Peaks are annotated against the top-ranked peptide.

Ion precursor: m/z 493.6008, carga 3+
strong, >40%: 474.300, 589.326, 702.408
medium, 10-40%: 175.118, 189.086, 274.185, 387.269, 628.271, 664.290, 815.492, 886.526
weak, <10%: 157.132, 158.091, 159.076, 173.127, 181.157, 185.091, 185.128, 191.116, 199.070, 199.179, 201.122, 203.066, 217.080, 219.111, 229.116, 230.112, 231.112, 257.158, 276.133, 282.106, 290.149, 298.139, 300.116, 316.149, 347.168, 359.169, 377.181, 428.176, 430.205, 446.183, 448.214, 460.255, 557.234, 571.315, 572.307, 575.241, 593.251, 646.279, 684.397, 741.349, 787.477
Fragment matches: 175.118: y1 +R, 274.185: y2 +V, 387.269: y3 +L, 474.300: y4 +S, 589.326: y5 +D, 702.408: y6 +I, 815.492: y7 +L, 886.526: y8 +A, 217.080: b2 +DT, 446.183: b5 +TGA, 593.251: b6 +F, 664.290: b7 +A, 158.091: y1-NH3, 257.158: y2-NH3, 571.315: y5-H2O, 684.397: y6-H2O, 199.070: b2-H2O, 300.116: b3-H2O, 428.176: b5-H2O, 575.241: b6-H2O, 646.279: b7-H2O, 189.086: a2, 157.132: internal-AL-CO, 159.076: internal-TG, 173.127: internal-SL-CO, 185.128: internal-AL, 191.116: internal-AF-CO, 201.122: internal-SL, 203.066: internal-DS, 219.111: internal-AF, 229.116: internal-ID, 230.112: internal-TGA, 276.133: internal-GAF, 290.149: internal-AFA, 298.139: internal-IDS-H2O, 316.149: internal-IDS, 347.168: internal-GAFA, 377.181: internal-TGAF
Rank 1: DTTGAFALIDSLVR - 0.99
Molecular formula: C65H107N17O22
Monoisotopic mass: 1477.7777 Da
Error: +2.0 ppm
Explained intensity: 88%
Bonds covered: 10 of 13
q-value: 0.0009

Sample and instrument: The proteins were cleaved with trypsin. Tandem mass spectra were obtained on Q Exactive.